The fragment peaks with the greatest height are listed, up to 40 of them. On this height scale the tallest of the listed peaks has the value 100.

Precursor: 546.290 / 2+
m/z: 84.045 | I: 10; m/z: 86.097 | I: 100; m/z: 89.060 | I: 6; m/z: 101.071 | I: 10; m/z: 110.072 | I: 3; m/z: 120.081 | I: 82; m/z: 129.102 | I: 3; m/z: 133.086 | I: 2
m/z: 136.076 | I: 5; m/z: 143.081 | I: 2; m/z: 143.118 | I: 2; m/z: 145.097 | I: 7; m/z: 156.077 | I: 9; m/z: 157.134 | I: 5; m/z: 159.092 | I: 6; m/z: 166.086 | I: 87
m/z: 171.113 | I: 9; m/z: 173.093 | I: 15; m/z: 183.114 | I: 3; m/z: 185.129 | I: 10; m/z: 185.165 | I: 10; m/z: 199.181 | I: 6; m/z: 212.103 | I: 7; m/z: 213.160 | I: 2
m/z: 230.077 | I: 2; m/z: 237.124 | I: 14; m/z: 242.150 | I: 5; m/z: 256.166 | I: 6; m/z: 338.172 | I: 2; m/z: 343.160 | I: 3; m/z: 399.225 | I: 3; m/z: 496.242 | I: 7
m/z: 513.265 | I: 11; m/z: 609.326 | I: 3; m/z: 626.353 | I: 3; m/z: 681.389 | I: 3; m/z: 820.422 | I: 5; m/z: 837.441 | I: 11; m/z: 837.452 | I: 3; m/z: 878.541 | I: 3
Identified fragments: 166.086 -> y1 +F, 237.124 -> y2 +A, 338.172 -> y3 +T, 171.113 -> b2 +LG, 399.225 -> b4 +LD, 513.265 -> b5 +N, 626.353 -> b6 +L, 496.242 -> b5-NH3, 609.326 -> b6-NH3, 837.452 -> b8-H2O, 143.118 -> a2, 145.097 -> int TA-CO, 173.093 -> int TA, 230.077 -> int DN, 242.150 -> int LQ, 343.160 -> int LDN, 84.045 -> Imm-Q-NH3, 86.097 -> Imm-L/I, 101.071 -> Imm-Q, 120.081 -> Imm-F
Best hit: LGLDNLQTAF (confidence 99%)
PTMs: none
Intensity explained: 78%
Neutral mass: 1090.565 Da
Stretches of unproven order: L1-G2, L3-D4

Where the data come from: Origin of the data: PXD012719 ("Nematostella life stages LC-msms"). The specimen is from Nematostella vectensis. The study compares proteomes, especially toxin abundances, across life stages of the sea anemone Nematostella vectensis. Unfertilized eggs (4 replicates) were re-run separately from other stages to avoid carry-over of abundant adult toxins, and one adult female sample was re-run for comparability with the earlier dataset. The sample was digested using trypsin. Mass spectrometer: Q Exactive. Note that fragments of known charge are reported as if singly charged.